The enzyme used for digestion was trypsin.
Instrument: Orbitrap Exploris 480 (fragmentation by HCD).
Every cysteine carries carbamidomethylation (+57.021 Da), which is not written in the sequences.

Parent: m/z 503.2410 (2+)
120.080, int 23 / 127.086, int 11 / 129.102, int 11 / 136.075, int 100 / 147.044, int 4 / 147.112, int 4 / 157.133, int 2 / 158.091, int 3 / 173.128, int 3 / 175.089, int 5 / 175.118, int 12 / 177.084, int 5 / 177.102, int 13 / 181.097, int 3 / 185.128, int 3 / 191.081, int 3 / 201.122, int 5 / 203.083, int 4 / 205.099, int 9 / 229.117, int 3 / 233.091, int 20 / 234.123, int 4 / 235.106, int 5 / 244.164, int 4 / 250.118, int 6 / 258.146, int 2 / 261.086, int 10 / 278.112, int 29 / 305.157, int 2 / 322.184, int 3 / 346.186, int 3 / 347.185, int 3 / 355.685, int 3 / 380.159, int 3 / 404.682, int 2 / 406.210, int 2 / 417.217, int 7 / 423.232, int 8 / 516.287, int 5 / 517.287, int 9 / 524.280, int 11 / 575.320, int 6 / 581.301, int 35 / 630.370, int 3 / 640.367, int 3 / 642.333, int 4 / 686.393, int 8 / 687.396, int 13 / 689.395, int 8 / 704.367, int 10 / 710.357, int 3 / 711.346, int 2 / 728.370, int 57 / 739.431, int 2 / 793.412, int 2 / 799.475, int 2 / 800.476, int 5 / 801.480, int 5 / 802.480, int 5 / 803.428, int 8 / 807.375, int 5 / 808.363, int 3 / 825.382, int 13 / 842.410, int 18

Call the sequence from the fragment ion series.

From precursor m/z 503.2410 and charge 2+, the neutral mass comes to 1004.467 Da.

y ladder, read from the C-terminal end, beginning with water plus a proton (19.018):
y1 175.118: +156.100 = R
y2 322.184: +147.066 = F
y3 423.232: +101.048 = T
y4 524.280: +101.048 = T
y5 581.301: +57.021 = G
y6 728.370: +147.069 = F
y7 842.410: +114.040 = N
What is left from the last y ion to MH+: 163.06 = Y

The matching sequence is YNFGTTFR, which has a calculated mass of 1004.472 Da.

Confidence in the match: 99%
Fragment annotation: 120.08: imm(F), 136.08: imm(Y), 158.09: y1-NH3, 175.12: y1, 250.12: a2, 261.09: b2-NH3, 278.11: b2, 305.16: y2-NH3, 322.18: y2, 355.69: y6-H2O^2, 406.21: y3-NH3, 423.23: y3, 524.28: y4, 581.30: y5, 710.36: y6-H2O, 711.35: y6-NH3, 728.37: y6, 825.38: y7-NH3, 842.41: y7